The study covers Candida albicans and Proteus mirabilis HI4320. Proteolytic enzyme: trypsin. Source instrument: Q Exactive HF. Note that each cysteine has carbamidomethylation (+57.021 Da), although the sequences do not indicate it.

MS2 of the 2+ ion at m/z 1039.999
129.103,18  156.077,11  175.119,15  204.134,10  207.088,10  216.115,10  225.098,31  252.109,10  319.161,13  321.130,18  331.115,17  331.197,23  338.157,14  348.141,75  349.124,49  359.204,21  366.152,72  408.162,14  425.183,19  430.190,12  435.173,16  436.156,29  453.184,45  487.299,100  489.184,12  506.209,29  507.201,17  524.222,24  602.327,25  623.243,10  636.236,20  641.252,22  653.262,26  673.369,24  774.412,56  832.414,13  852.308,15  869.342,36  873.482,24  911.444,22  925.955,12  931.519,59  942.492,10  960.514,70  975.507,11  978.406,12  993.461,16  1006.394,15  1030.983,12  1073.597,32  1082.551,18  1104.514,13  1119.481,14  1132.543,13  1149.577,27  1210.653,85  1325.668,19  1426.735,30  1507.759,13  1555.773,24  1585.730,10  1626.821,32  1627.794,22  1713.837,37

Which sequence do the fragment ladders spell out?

Given a precursor m/z of 1039.999 and a charge of 2+, the neutral mass equals 2077.983 Da.

y-ion series, C-terminus onward, starting at 19.018 (water plus a proton):
y? 331.197: +312.179 = a gap of unknown composition
y? 487.299: +156.102 = R
y? 602.327: +115.028 = D
y? 673.369: +71.042 = A
y? 774.412: +101.043 = T
y? 873.482: +99.070 = V
y? 960.514: +87.032 = S
y? 1073.597: +113.083 = L/I
y? 1210.653: +137.056 = H
y? 1325.668: +115.015 = D
y? 1426.735: +101.067 = T
y? 1555.773: +129.038 = E
y? 1626.821: +71.048 = A
y? 1713.837: +87.016 = S
From the last y ion up to MH+: 365.15 = a gap of unknown composition

The b ladder begins at 1.007 (a proton) and is read from the N-terminus:
b? 366.152: +365.145 = a gap of unknown composition
b? 453.184: +87.032 = S
b? 524.222: +71.038 = A
b? 653.262: +129.040 = E
b? 869.342: +216.080 = maybe D + T, or E + S; order not shown
b? 1006.394: +137.052 = H
b? 1119.481: +113.087 = L/I

From these steps alone: (365.145 Da)SAETDHLSVTADR(312.179 Da). I and L are not distinguished.

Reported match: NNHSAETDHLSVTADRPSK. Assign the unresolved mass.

365.145 Da is NNH, whose residues add up to 365.145.
312.179 Da is PSK, whose residues add up to 312.180.
Peptide mass: 2077.978 Da (calculated).

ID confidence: high, 99%
Ion assignments: 129.103 y1-18, 207.088 internal HS-18, 225.098 internal HS, 252.109 internal NH, 331.197 y3, 338.157 a3, 348.141 b3-18, 349.124 b3-17, 366.152 b3, 435.173 b4-18, 436.156 b4-17, 453.184 b4, 487.299 y4, 506.209 b5-18, 507.201 b5-17, 524.222 b5, 602.327 y5, 636.236 b6-17, 653.262 b6, 673.369 y6, 774.412 y7, 852.308 b8-17, 869.342 b8, 873.482 y8, 925.955 y17^2, 942.492 y9-18, 960.514 y9, 978.406 a9, 1006.394 b9, 1030.983 prec-18^2, 1073.597 y10, 1119.481 b10, 1210.653 y11, 1325.668 y12, 1426.735 y13, 1555.773 y14, 1626.821 y15, 1713.837 y16